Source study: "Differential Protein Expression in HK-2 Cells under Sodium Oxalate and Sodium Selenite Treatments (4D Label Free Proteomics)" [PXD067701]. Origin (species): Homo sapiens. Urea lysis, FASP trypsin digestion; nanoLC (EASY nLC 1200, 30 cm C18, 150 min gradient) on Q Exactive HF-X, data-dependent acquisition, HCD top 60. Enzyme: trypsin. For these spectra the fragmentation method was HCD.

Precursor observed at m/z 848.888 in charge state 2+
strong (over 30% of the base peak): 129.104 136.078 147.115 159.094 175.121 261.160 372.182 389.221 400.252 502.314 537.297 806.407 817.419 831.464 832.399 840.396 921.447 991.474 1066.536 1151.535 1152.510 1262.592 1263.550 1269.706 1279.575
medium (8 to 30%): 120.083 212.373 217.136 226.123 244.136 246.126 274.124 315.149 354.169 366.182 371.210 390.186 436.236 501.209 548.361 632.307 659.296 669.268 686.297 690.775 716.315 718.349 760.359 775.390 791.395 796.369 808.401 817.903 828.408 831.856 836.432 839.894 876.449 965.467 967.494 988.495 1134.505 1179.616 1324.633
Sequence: GSSWQC(+57.02)DTC(+57.02)LLQNK (99%)
Modifications: carbamidomethylation on C6 and carbamidomethylation on C9
Formula: C69H109N21O25S2
Monoisotopic mass: 1695.7345 Da
Bond coverage: 6 of 13
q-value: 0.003
Source protein: Nuclear pore complex protein Nup153 (NUP153, P49790)
Location: 659-672
Neutral mass: 1695.761 Da
Interpreted peaks: y1-H2O = 129.104 | y1 = 147.115 | imm(W) = 159.094 | y2-NH3 = 244.136 | y2 = 261.160 | y3-H2O = 371.210 | y3 = 389.221 | y4 = 502.314 | p-H2O++ = 839.894 | y9-NH3 = 1134.505 | y9 = 1151.535 | y10-NH3 = 1262.592 | y10 = 1279.575